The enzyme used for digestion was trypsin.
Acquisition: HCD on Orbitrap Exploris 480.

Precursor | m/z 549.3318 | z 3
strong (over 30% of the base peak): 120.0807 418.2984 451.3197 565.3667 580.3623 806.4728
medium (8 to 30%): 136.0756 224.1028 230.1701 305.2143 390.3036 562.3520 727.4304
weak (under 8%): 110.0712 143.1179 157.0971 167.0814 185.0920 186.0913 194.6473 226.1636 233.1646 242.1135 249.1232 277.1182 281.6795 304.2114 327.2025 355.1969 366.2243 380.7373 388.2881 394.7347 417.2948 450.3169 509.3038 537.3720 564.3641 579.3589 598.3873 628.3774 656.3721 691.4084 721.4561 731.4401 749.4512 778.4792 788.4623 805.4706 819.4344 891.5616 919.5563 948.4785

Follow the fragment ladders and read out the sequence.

The precursor ion at m/z 549.3318 carries charge 3+, so its neutral mass is 1644.974 Da.

Start at 19.018 (water plus a proton) and follow the y series from the C-terminus:
y1 451.3197: +432.3019 = K(+304.21)
y2 580.3623: +129.0426 = E
y3 727.4304: +147.0681 = F
MH+ exceeds the last y ion by 918.55, corresponding to a gap (residues unknown)

In the b series, reading runs from the N-terminus and begins at a proton (1.007):
b1 418.2984: +417.2911 = L/I with the terminal +304.21
b2 565.3667: +147.0683 = F
b4 749.4512: +184.0845 = a gap, perhaps P + S
b5 806.4728: +57.0216 = G
b6 919.5563: +113.0835 = L/I
Spacing between the final b ion and MH+ minus water: 708.41 = a gap (residues unknown)

So far the sequence reads [+304.2071]-LF[184.0845 Da]GLFEK[+304.2071], with masses in place of the unread parts. Mass does not tell L from I, so L stands for either.

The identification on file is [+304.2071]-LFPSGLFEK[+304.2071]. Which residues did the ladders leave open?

184.0845 = PS (calculated 184.085)
The whole peptide comes to 1644.974 Da, against 1644.974 measured.

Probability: 99%
Ions assigned: 120.0807 (imm(F)); 157.0971 (int. PS-CO); 167.0814 (int. PS-H2O); 185.0920 (int. PS); 224.1028 (int. PSG-H2O); 226.1636 (y1++); 242.1135 (int. PSG); 249.1232 (int. FE-CO); 277.1182 (int. FE); 281.6795 (y2-H2O++); 305.2143 (cleaved tag); 355.1969 (int. PSGL); 390.3036 (a1+); 418.2984 (b1+); 451.3197 (y1+); 537.3720 (a2+); 562.3520 (y2-H2O+); 565.3667 (b2+); 580.3623 (y2+); 721.4561 (a4+); 727.4304 (y3+); 731.4401 (b4-H2O+); 749.4512 (b4+); 778.4792 (a5+); 788.4623 (b5-H2O+); 806.4728 (b5+); 891.5616 (a6+); 919.5563 (b6+)